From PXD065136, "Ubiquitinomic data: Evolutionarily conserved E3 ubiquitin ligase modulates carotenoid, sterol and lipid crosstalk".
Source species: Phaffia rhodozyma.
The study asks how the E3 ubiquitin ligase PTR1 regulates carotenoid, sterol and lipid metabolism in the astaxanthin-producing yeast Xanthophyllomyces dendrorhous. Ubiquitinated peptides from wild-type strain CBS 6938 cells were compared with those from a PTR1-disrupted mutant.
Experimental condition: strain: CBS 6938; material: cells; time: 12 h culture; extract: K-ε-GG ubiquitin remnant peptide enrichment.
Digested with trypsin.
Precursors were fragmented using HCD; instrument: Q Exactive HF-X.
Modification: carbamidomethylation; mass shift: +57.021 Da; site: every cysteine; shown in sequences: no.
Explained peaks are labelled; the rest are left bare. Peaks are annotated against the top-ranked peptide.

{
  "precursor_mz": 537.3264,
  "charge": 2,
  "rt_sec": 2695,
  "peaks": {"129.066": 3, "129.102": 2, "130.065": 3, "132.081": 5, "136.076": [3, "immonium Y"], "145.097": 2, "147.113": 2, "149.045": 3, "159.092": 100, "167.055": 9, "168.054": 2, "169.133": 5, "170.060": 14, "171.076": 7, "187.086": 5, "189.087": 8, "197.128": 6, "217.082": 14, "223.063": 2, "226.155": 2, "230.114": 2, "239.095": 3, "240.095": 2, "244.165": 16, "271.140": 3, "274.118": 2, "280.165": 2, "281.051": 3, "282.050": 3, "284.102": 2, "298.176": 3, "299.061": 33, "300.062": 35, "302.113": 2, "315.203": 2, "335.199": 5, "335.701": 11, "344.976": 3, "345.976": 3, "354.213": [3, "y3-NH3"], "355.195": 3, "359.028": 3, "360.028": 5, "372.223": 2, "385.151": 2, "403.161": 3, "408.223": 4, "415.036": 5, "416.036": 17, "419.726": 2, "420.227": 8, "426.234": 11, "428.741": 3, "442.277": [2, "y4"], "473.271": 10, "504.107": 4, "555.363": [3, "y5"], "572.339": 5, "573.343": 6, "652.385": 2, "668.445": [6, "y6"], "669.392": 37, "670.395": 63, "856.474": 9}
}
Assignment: YK(gg)LLAPVR
Confidence in the match: 0.90
Calculated monoisotopic mass: 1072.6393 Da; Precursor error: -1.0 ppm; Explained intensity: 3%; Cleavages seen: 3 of 7; Organism: Phaffia rhodozyma; Neutral mass: 1072.638 Da
Probable co-eluting peptide: TDWPVTQPK (2+, m/z 536.28): 147.113 [y1], 217.082 [b2], 244.165 [y2], 372.223 [y3], 403.161 [b3], 473.271 [y4], 572.339 [y5], 669.392 [y6]